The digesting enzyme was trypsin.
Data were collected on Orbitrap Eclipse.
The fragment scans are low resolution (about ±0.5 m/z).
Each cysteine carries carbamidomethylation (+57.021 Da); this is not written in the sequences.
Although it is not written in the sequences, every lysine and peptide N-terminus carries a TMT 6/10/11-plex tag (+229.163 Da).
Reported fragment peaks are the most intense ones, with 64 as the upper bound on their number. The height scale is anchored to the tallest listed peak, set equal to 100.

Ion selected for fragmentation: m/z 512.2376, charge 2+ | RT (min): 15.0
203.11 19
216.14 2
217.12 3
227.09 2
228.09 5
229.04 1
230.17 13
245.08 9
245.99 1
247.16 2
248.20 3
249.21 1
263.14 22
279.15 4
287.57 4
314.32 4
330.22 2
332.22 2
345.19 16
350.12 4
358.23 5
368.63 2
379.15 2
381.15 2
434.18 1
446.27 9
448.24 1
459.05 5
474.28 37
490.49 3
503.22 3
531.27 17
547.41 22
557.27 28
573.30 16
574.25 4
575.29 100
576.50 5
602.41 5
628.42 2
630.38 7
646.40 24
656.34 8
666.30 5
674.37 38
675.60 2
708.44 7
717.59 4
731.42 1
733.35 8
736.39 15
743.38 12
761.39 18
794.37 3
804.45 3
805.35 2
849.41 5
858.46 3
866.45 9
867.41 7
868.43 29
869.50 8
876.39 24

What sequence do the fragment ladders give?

With a charge of 2+, the precursor at m/z 512.2376 amounts to 1022.461 Da as a neutral molecule.

b ions, from the N-terminus, starting at a proton (1.007):
b1 345.19: +344.18 = D with the terminal +229.16
b2 474.28: +129.09 = E
b3 575.29: +101.01 = T
b4 674.37: +99.08 = V
b5 761.39: +87.02 = S
b6 876.39: +115.00 = D
Subtracting water and the last b ion from MH+: 129.07 = E

Match: DETVSDE, calculated mass 1022.461 Da.

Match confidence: 99%
Identified fragments: 245.08: y(2)-H2O | 263.14: y(2) | 345.19: b(1) | 350.12: y(3) | 446.27: a(2) | 474.28: b(2) | 503.22: precursor-H2O 2+ | 547.41: a(3) | 557.27: b(3)-H2O | 575.29: b(3) | 646.40: a(4) | 656.34: b(4)-H2O | 674.37: b(4) | 733.35: a(5) | 743.38: b(5)-H2O | 761.39: b(5) | 858.46: b(6)-H2O | 876.39: b(6)